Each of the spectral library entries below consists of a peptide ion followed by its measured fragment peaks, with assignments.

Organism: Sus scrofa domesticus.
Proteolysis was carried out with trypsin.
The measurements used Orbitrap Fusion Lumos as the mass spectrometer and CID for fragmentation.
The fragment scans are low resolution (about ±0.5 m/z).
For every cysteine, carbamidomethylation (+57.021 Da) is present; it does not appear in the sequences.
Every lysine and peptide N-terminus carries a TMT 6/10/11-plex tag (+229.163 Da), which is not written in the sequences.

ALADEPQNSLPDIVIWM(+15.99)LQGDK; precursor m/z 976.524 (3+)
BEGIN PEAKS
#1 376.19=23 = y1+
#2 548.23=38 = y3+
#3 625.74=12
#4 676.18=20 = y4+
#5 729.22=18 = b5+
#6 789.29=24 = y5+
#7 797.20=21 = b13++
#8 830.51=22 = y12++
#9 847.00=46 = b14++
#10 848.38=13
#11 853.64=15
#12 858.92=14
#13 863.45=25
#14 893.62=16
#15 903.39=36 = b15++
#16 917.57=17
#17 926.58=13
#18 930.44=14 = y14++
#19 936.44=26 = y6+
#20 940.45=21
#21 943.09=21
#22 943.82=23
#23 945.57=14
#24 946.80=15
#25 948.24=17
#26 949.36=29
#27 950.24=22
#28 956.08=31
#29 957.19=14
#30 958.21=17
#31 958.87=16
#32 959.83=12
#33 996.49=23 = b16++
#34 1032.85=15
#35 1033.98=25
#36 1042.91=17
#37 1061.95=19
#38 1069.92=31 = b17++
#39 1070.95=21
#40 1071.60=20
#41 1072.21=15
#42 1075.36=16
#43 1077.56=13
#44 1085.03=13
#45 1097.83=13
#46 1098.83=13
#47 1112.53=27
#48 1113.58=16
#49 1122.44=36 = y7+
#50 1123.56=15 = y7+ 13C
#51 1126.49=40 = b18++
#52 1127.81=14
#53 1219.29=58 = b20++
#54 1239.47=12
#55 1250.53=17 = b10-H2O+
#56 1268.53=100 = b10+
#57 1269.61=35 = b10+ 13C
#58 1276.30=16
#59 1284.58=17
#60 1334.67=13 = y9+
#61 1414.36=13
#62 1593.67=12 = b13+
#63 1659.60=14
#64 1692.72=21 = b14+
END PEAKS
Probability: 0.99